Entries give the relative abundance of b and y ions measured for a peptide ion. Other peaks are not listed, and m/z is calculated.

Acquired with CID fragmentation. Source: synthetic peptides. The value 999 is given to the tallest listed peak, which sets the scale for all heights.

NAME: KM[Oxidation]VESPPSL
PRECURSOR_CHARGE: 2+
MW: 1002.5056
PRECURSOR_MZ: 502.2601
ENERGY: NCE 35
"mz","Intensity","annotation"
"875.418","3","y8"
"872.418","178","b8"
"785.386","6","b7"
"728.383","44","y7"
"688.333","193","b6"
"629.314","54","y6"
"591.281","885","b5"
"504.249","1","b4"
"500.271","1","y5"
"436.713","409","b8 2+"
"413.239","999","y4"
"393.197","168","b7 2+"
"375.206","101","b3"
"344.670","134","b6 2+"
"316.187","255","y3"
"296.144","1","b5 2+"
"276.138","36","b2"
"219.134","14","y2"
$$$$

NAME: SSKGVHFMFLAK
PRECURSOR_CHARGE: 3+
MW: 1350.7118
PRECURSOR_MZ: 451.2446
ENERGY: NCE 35
"mz","Intensity","annotation"
"1134.576","9","b10"
"1049.560","16","y9"
"1021.492","21","b9"
"992.539","4","y8"
"893.470","27","y7"
"874.424","27","b8"
"756.411","690","y6"
"743.383","27","b7"
"632.847","225","y11 2+"
"609.343","558","y5"
"603.310","408","b11 2+"
"596.315","434","b6"
"589.331","999","y10 2+"
"567.792","209","b10 2+"
"525.284","599","y9 2+"
"511.250","234","b9 2+"
"478.302","366","y4"
"459.256","62","b5"
"447.239","1","y7 2+"
"437.716","166","b8 2+"
"378.709","249","y6 2+"
"372.195","298","b7 2+"
"360.188","22","b4"
"331.234","52","y3"
"305.175","7","y5 2+"
"303.166","14","b3"
"298.661","517","b6 2+"
"239.655","5","y4 2+"
"230.132","3","b5 2+"
"218.150","96","y2"
"175.071","103","b2"
"166.121","4","y3 2+"
"152.087","5","b3 2+"
"147.113","184","y1"
$$$$

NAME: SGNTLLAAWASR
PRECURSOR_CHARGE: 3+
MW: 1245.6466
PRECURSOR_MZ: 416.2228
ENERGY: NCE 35
"mz","Intensity","annotation"
"985.510","2","b10"
"728.394","72","b8"
"661.342","102","y6"
"657.357","78","b7"
"590.305","242","y5"
"586.320","146","b6"
"551.804","76","y10 2+"
"519.267","888","y4"
"494.782","73","y9 2+"
"473.235","140","b5"
"444.259","117","y8 2+"
"360.151","81","b4"
"333.188","999","y3"
"331.174","443","y6 2+"
"295.656","510","y5 2+"
"262.151","459","y2"
"260.137","730","y4 2+"
"259.104","29","b3"
"175.119","262","y1"
"167.098","29","y3 2+"
"145.061","21","b2"
$$$$

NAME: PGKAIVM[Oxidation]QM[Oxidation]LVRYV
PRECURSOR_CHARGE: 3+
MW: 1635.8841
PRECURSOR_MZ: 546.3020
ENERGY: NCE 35
"mz","Intensity","annotation"
"1170.601","3","y9"
"1101.579","1","b10"
"1071.533","17","y8"
"988.495","12","b9"
"924.497","230","y7"
"841.460","59","b8"
"796.439","280","y6"
"770.423","296","y13 2+"
"760.410","501","b13 2+"
"741.912","142","y12 2+"
"713.401","273","b7"
"678.878","364","b12 2+"
"677.865","42","y11 2+"
"649.403","860","y5"
"642.346","56","y10 2+"
"600.828","171","b11 2+"
"585.804","309","y9 2+"
"566.366","312","b6"
"551.293","41","b10 2+"
"536.319","999","y4"
"536.270","999","y8 2+"
"494.751","375","b9 2+"
"467.298","346","b5"
"462.752","379","y7 2+"
"437.251","699","y3"
"421.234","98","b8 2+"
"398.723","182","y6 2+"
"357.204","116","b7 2+"
"354.214","77","b4"
"325.205","342","y5 2+"
"283.176","176","b3"
"281.150","113","y2"
"234.152","19","b5 2+"
"219.129","15","y3 2+"
"155.081","2","b2"
$$$$

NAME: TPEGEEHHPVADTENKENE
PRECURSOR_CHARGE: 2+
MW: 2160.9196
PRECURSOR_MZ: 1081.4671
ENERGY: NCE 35
"mz","Intensity","annotation"
"1963.826","4","y17"
"1834.784","25","y16"
"1777.762","2","y15"
"1771.788","9","b16"
"1648.720","38","y14"
"1643.693","36","b15"
"1529.650","111","b14"
"1519.677","102","y13"
"1400.608","27","b13"
"1382.618","196","y12"
"1299.560","453","b12"
"1245.559","626","y11"
"1184.533","117","b11"
"1148.507","29","y10"
"1113.496","164","b10"
"1049.438","138","y9"
"1014.428","42","b9"
"1007.940","437","b18 2+"
"982.417","319","y17 2+"
"978.401","130","y8"
"950.919","204","b17 2+"
"917.896","999","y16 2+"
"917.375","999","b8"
"889.385","94","y15 2+"
"886.398","244","b16 2+"
"863.374","450","y7"
"824.864","32","y14 2+"
"822.350","72","b15 2+"
"780.316","121","b7"
"765.329","20","b14 2+"
"762.326","149","y6"
"760.342","24","y13 2+"
"700.807","17","b13 2+"
"691.813","18","y12 2+"
"650.284","9","b12 2+"
"643.257","52","b6"
"633.284","129","y5"
"623.283","3","y11 2+"
"592.770","4","b11 2+"
"525.223","1","y9 2+"
"519.241","61","y4"
"514.214","28","b5"
"391.146","5","y3"
"385.172","5","b4"
"328.150","5","b3"
$$$$

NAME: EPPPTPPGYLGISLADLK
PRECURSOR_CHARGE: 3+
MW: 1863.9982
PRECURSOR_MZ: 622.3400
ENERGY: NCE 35
"mz","Intensity","annotation"
"1149.651","5","y11"
"1106.552","8","b11"
"1049.530","23","b10"
"936.446","38","b9"
"929.567","88","y9"
"868.485","47","y17 2+"
"819.959","137","y16 2+"
"816.483","920","y8"
"773.383","53","b8"
"771.432","91","y15 2+"
"759.461","302","y7"
"722.906","84","y14 2+"
"716.361","64","b7"
"672.382","173","y13 2+"
"646.377","999","y6"
"623.856","2","y12 2+"
"619.309","2","b6"
"575.329","117","y11 2+"
"559.345","425","y5"
"446.261","357","y4"
"421.208","21","b4"
"408.745","103","y8 2+"
"380.234","130","y7 2+"
"375.224","289","y3"
"324.155","17","b3"
"323.692","13","y6 2+"
"280.176","5","y5 2+"
"260.197","77","y2"
"227.103","23","b2"
"188.116","2","y3 2+"
$$$$

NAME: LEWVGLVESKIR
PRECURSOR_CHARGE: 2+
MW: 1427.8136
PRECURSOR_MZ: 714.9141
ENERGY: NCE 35
"mz","Intensity","annotation"
"1315.737","2","y11"
"1254.709","35","b11"
"1186.694","100","y10"
"1141.625","15","b10"
"1013.530","12","b9"
"1000.615","270","y9"
"926.498","27","b8"
"901.547","999","y8"
"844.525","153","y7"
"797.456","46","b7"
"731.441","337","y6"
"698.387","75","b6"
"658.372","107","y11 2+"
"632.373","258","y5"
"593.851","647","y10 2+"
"585.303","115","b5"
"571.316","9","b10 2+"
"528.282","62","b4"
"503.330","158","y4"
"500.811","96","y9 2+"
"451.277","76","y8 2+"
"429.213","187","b3"
"422.766","4","y7 2+"
"416.298","27","y3"
"366.224","7","y6 2+"
"288.203","27","y2"
"243.134","49","b2"
$$$$

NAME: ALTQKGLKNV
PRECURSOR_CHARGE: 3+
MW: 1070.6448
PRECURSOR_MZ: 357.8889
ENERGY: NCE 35
"mz","Intensity","annotation"
"840.530","1","b8"
"786.483","1","y7"
"712.435","1","b7"
"658.425","2","y6"
"599.351","1","b6"
"542.330","3","b5"
"530.330","12","y5"
"500.811","71","y9 2+"
"477.790","72","b9 2+"
"473.308","7","y4"
"444.269","999","y8 2+"
"420.769","3","b8 2+"
"414.235","2","b4"
"393.745","19","y7 2+"
"360.224","5","y3"
"329.716","5","y6 2+"
"300.179","5","b6 2+"
"286.176","61","b3"
"271.668","5","b5 2+"
"265.668","8","y5 2+"
"237.158","4","y4 2+"
"232.129","3","y2"
"185.128","100","b2"
"118.086","20","y1"
$$$$

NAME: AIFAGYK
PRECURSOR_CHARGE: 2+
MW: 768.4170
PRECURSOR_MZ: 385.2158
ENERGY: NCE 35
"mz","Intensity","annotation"
"698.387","7","y6"
"623.319","6","b6"
"585.303","999","y5"
"460.255","4","b5"
"438.235","74","y4"
"403.234","27","b4"
"367.198","69","y3"
"332.197","39","b3"
"310.176","5","y2"
"293.155","36","y5 2+"
"185.128","260","b2"
"147.113","3","y1"
$$$$

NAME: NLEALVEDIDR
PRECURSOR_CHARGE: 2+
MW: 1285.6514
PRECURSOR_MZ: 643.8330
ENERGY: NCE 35
"mz","Intensity","annotation"
"1172.616","2","y10"
"1112.547","37","b10"
"1059.532","568","y9"
"997.520","102","b9"
"930.489","608","y8"
"884.436","56","b8"
"859.452","516","y7"
"769.409","156","b7"
"746.368","999","y6"
"647.299","11","y5"
"640.366","1","b6"
"586.812","61","y10 2+"
"541.298","507","b5"
"530.269","42","y9 2+"
"518.257","417","y4"
"465.748","6","y8 2+"
"430.230","6","y7 2+"
"428.214","277","b4"
"403.230","172","y3"
"357.177","215","b3"
"324.153","16","y5 2+"
"290.146","95","y2"
"228.134","222","b2"
$$$$

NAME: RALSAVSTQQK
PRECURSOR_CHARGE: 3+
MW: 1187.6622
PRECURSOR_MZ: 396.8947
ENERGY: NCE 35
"mz","Intensity","annotation"
"786.447","3","b8"
"761.415","1","y7"
"690.378","25","y6"
"685.399","24","b7"
"598.367","338","b6"
"591.310","999","y5"
"521.786","133","b10 2+"
"516.788","2","y10 2+"
"504.278","280","y4"
"499.299","979","b5"
"481.269","52","y9 2+"
"457.756","108","b9 2+"
"428.262","37","b4"
"424.727","1","y8 2+"
"403.230","61","y3"
"381.211","79","y7 2+"
"345.693","295","y6 2+"
"343.203","394","b7 2+"
"341.230","12","b3"
"299.687","785","b6 2+"
"296.158","572","y5 2+"
"275.171","59","y2"
"252.642","51","y4 2+"
"250.153","24","b5 2+"
"228.146","10","b2"
"202.119","2","y3 2+"
"171.118","9","b3 2+"
"147.113","36","y1"
$$$$

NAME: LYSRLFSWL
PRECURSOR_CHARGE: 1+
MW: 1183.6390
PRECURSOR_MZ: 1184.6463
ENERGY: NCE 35
"mz","Intensity","annotation"
"1071.562","999","y8"
"1053.552","262","b8"
"908.499","74","y7"
"867.472","82","b7"
"821.467","36","y6"
"780.440","55","b6"
"665.366","4","y5"
"633.372","36","b5"
"552.282","8","y4"
"520.288","130","b4"
"405.213","2","y3"
"364.187","17","b3"
$$$$

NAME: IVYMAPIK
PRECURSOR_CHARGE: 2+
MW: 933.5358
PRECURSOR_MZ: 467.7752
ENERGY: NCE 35
"mz","Intensity","annotation"
"821.459","23","y7"
"788.438","10","b7"
"722.391","999","y6"
"675.353","2","b6"
"578.301","21","b5"
"559.327","60","y5"
"507.264","16","b4"
"428.287","40","y4"
"411.233","7","y7 2+"
"376.223","36","b3"
"361.699","27","y6 2+"
"357.250","20","y3"
"260.197","2","y2"
"213.160","277","b2"
"147.113","2","y1"
$$$$